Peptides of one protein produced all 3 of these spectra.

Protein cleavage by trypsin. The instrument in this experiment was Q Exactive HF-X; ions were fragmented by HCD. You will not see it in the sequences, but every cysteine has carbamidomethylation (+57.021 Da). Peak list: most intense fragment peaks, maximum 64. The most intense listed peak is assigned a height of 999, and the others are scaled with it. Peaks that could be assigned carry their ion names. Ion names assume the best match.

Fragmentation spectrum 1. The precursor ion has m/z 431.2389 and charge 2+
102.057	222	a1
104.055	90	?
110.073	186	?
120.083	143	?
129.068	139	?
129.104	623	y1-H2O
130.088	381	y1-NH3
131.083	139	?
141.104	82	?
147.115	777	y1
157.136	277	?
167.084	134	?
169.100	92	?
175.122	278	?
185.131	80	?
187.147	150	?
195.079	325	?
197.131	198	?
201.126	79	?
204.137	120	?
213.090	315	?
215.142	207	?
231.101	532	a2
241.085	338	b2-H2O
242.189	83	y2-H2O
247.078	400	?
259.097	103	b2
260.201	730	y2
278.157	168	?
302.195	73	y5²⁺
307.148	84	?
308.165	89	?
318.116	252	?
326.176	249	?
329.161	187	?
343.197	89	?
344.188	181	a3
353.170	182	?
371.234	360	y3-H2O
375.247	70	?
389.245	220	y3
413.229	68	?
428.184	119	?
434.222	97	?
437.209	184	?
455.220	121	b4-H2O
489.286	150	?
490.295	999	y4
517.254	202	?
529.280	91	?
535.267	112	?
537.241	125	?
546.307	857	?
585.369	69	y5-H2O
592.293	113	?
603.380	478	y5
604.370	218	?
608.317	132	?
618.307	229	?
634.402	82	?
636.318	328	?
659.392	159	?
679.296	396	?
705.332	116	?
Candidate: EELTEIK
How sure: 0.98
Competing matches: none found

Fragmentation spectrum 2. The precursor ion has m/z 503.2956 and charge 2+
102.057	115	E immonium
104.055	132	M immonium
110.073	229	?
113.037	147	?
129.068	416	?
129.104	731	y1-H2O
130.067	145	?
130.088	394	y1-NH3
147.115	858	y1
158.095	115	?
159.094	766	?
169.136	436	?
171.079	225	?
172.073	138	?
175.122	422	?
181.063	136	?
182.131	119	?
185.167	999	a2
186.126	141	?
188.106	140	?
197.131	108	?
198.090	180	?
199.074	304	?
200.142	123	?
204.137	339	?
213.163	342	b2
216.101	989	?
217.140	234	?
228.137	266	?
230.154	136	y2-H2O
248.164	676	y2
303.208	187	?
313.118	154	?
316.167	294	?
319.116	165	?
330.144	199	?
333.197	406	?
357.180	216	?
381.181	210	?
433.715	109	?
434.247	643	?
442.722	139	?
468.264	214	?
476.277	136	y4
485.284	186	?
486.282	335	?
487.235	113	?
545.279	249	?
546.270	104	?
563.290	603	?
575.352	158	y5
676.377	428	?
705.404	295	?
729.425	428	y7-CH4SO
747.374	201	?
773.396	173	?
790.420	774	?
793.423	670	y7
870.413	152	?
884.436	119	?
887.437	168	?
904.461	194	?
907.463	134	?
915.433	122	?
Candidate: LVAM[Oxidation]VEVTK
How sure: 0.98
Competing matches: none found

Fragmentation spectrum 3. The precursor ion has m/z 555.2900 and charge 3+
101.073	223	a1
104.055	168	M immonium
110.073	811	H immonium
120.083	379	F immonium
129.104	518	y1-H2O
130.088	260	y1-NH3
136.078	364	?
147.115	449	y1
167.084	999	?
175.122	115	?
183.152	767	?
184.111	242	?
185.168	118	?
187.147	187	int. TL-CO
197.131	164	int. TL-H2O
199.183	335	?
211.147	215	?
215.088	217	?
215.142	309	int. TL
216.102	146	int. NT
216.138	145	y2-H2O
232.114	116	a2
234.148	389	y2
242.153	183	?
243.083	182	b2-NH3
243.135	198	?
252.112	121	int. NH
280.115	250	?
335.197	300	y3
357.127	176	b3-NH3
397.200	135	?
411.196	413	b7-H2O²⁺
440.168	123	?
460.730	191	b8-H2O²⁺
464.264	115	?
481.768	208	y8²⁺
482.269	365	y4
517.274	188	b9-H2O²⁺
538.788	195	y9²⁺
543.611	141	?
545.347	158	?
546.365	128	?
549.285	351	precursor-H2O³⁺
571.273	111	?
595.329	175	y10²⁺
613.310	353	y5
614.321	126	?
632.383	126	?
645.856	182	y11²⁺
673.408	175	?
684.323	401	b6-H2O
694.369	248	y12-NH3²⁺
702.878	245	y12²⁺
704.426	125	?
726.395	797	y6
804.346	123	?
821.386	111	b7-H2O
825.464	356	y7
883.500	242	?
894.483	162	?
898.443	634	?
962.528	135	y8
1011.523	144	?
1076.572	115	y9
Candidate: QMNTLNHVLMFTSK
How sure: 0.99
Competing matches: none found

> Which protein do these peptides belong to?
DNA topoisomerase 4 subunit A (parC, A0AAW8RC34, Carnobacterium divergens).

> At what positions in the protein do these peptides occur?
EELTEIK (468-474), QMNTLNHVLMFTSK (544-557), LVAMVEVTK (754-762).

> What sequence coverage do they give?
Coverage by residue: 30 of 822 (4%).